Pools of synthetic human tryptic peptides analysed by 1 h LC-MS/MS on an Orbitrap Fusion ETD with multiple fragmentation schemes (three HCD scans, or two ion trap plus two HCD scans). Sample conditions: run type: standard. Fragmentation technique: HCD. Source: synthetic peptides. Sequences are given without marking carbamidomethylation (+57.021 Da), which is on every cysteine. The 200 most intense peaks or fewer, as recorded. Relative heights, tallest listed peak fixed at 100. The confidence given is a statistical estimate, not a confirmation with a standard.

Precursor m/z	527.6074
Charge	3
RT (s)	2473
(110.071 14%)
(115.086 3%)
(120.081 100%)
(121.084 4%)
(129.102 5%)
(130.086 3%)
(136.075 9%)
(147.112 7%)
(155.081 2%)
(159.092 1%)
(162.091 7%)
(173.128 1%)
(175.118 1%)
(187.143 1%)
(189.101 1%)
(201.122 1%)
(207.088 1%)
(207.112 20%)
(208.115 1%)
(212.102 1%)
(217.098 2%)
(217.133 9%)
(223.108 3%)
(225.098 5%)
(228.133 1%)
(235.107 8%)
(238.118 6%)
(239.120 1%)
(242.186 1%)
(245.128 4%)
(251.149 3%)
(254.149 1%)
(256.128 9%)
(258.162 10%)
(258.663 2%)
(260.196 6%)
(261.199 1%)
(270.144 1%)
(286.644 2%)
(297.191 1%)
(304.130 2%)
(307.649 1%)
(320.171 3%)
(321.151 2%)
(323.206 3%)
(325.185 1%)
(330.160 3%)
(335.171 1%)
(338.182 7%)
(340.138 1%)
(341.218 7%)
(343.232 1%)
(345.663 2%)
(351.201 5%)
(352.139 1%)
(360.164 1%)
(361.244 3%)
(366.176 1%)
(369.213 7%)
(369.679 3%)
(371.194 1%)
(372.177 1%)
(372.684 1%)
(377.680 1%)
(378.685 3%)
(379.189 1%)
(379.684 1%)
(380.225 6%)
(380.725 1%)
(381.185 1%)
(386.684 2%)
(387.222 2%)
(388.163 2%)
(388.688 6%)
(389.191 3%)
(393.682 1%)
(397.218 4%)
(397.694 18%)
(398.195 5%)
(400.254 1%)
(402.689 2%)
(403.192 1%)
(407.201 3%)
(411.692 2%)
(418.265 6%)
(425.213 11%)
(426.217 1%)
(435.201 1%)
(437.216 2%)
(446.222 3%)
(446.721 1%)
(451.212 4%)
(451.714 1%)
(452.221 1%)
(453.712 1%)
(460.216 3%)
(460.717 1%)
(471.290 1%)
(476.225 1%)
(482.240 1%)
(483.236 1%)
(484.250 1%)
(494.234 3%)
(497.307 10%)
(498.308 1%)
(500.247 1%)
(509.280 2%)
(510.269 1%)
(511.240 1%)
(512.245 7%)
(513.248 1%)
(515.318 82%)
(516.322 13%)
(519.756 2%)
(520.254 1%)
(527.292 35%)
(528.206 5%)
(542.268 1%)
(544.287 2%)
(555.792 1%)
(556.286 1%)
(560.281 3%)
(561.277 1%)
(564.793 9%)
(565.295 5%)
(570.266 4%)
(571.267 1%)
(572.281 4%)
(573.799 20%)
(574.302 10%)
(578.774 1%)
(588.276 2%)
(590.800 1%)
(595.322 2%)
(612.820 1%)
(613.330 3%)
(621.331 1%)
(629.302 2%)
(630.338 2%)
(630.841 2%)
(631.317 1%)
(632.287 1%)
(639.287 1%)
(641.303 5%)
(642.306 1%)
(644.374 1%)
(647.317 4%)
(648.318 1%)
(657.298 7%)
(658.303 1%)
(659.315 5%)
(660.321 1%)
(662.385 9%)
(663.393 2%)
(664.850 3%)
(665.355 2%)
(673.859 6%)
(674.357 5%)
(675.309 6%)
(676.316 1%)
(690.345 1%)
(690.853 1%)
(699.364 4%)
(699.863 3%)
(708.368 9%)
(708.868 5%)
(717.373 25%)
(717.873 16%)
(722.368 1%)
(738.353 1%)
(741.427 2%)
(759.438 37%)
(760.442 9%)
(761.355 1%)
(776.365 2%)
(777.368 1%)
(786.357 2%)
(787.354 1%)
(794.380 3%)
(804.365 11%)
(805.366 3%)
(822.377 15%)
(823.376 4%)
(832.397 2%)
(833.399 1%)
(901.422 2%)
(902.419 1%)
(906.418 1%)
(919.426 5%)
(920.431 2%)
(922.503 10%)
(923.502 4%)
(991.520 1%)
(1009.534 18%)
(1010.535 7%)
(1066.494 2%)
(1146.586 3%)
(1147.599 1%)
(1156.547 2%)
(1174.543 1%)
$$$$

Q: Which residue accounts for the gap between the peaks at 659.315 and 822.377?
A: The difference is 163.062, which corresponds to tyrosine (Y), residue mass 163.063.

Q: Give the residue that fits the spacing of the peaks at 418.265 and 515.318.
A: The match is proline (P): gap 97.053, residue mass 97.053.

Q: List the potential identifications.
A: FSSLHSYPFPGTIK
Probability correct: 0.99

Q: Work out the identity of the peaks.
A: Imm-H = 110.071, Imm-F = 120.081, Imm-F 13C = 121.084, y1-H2O = 129.102, y1-NH3 = 130.086, Imm-Y = 136.075, y1 = 147.112, internal PG = 155.081, y4-NH3^2+ = 201.122, internal HS-H2O = 207.088, a2 = 207.112, a2 13C = 208.115, b2-H2O = 217.098, internal PF-CO = 217.133, internal HS = 225.098, b2 = 235.107, internal PGT-H2O = 238.118, internal PGT-H2O 13C = 239.120, y2-H2O = 242.186, internal PF = 245.128, internal LH = 251.149, internal PGT = 256.128, y5^2+ = 258.162, y5^2+ 13C = 258.663, y2 = 260.196, y2 13C = 261.199, b5^2+ = 286.644, b3-H2O = 304.130, internal SLH-H2O = 320.171, b6-H2O^2+ = 321.151, b6^2+ = 330.160, internal SLH = 338.182, y3-H2O = 343.232, y3 = 361.244, internal PGTI = 369.213, y7^2+ = 380.225, y7^2+ 13C = 380.725, internal HSY = 388.163, y4-H2O = 400.254, b7-H2O^2+ = 402.689, b7-H2O^2+ 13C = 403.192, b7^2+ = 411.692, y4 = 418.265, internal SSLH = 425.213, internal SSLH 13C = 426.217, b8-H2O^2+ = 451.212, b8-H2O^2+ 13C = 451.714, b8^2+ = 460.216, b8^2+ 13C = 460.717, y5-H2O = 497.307, y5-H2O 13C = 498.308, internal PFPGT = 500.247, y5 = 515.318, y5 13C = 516.322, a5 = 544.287, y10-H2O^2+ = 564.793, y10-H2O^2+ 13C = 565.295, b5 = 572.281, y10^2+ = 573.799, y10^2+ 13C = 574.302, internal PFPGTI = 613.330, y11-H2O^2+ = 621.331, y11^2+ = 630.338, y11^2+ 13C = 630.841, a6 = 631.317, b6-H2O = 641.303, b6-H2O 13C = 642.306, y6-H2O = 644.374, b6 = 659.315, b6 13C = 660.321, y6 = 662.385, y6 13C = 663.393, y12-H2O^2+ = 664.850, y12-H2O^2+ 13C = 665.355, y12^2+ = 673.859, y12^2+ 13C = 674.357, y13-H2O^2+ = 708.368, y13-H2O^2+ 13C = 708.868, y13^2+ = 717.373, y13^2+ 13C = 717.873, y7-H2O = 741.427, y7 = 759.438, y7 13C = 760.442, a7 = 794.380, b7-H2O = 804.365, b7-H2O 13C = 805.366, b7 = 822.377, b7 13C = 823.376, b8-H2O = 901.422, b8-H2O 13C = 902.419, b8 = 919.426, b8 13C = 920.431, y8 = 922.503, y8 13C = 923.502, y9-H2O = 991.520, y9 = 1009.534, y9 13C = 1010.535, b9 = 1066.494, y10 = 1146.586, y10 13C = 1147.599

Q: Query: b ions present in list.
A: b2, b5, b6, b7, b8 and b9.